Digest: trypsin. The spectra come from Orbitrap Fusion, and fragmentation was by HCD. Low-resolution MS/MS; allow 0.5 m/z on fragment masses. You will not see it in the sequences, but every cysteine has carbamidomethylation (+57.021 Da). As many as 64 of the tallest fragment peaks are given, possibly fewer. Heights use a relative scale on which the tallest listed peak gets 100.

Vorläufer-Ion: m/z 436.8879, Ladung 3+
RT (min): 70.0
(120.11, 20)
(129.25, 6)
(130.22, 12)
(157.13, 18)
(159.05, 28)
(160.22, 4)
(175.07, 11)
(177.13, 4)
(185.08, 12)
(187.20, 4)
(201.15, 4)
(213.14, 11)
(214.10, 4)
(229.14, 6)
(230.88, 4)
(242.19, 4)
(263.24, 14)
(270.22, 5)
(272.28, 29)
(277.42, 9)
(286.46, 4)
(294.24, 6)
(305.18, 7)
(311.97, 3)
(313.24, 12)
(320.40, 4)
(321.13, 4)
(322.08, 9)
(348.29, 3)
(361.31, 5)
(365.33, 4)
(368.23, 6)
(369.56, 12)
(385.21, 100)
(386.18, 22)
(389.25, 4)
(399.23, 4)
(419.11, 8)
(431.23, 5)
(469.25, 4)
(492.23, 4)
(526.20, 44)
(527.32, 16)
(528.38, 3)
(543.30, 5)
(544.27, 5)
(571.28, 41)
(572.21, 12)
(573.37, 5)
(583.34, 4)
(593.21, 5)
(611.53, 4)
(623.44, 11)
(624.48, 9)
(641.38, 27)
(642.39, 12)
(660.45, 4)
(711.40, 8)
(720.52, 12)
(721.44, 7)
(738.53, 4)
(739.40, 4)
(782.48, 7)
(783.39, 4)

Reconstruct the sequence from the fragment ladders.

Taking the precursor at m/z 436.8879 with its charge of 3+, we get a neutral mass of 1307.642 Da.

Here is the y series, read from the C-terminus and starting from water plus a proton (19.018):
y1 175.07: +156.05 = R
y2 322.08: +147.01 = F
y3 469.25: +147.17 = F
y4 526.20: +56.95 = G
y5 641.38: +115.18 = D
The whole peptide (MH+) lies 667.27 above the last y ion, matching a gap of unknown composition

Series: b; read from: N-terminus; start: a proton (1.007):
b2 270.22: +269.21 = a gap consistent with L/I + R
b3 385.21: +114.99 = D
b4 571.28: +186.07 = W

Between the cleavages of b 571.28 and y 641.38, by the precursor mass: 97.00 = P

Combined: {269.21}DWPDGFFR. These steps give only the mass of each gap.

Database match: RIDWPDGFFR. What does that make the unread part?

RI accounts for the 269.21 gap (calc. 269.185).
Peptide mass: 1307.641 Da (calculated).

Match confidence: almost certain
Assigned peaks: b(3) at 385.21 | y(4) at 526.20 | b(4) at 571.28 | W immonium at 159.05 | y(5) at 641.38 | b(3)+i at 386.18 | F immonium at 120.11 | y(1)-H2O at 157.13 | y(4)+i at 527.32 | b(4)+i at 572.21 | y(6)^2 at 369.56 | y(5)+i at 642.39 | y(1) at 175.07 | y(2) at 322.08 | b(2) at 270.22 | y(5)^2 at 321.13 | y(3) at 469.25 | a(2) at 242.19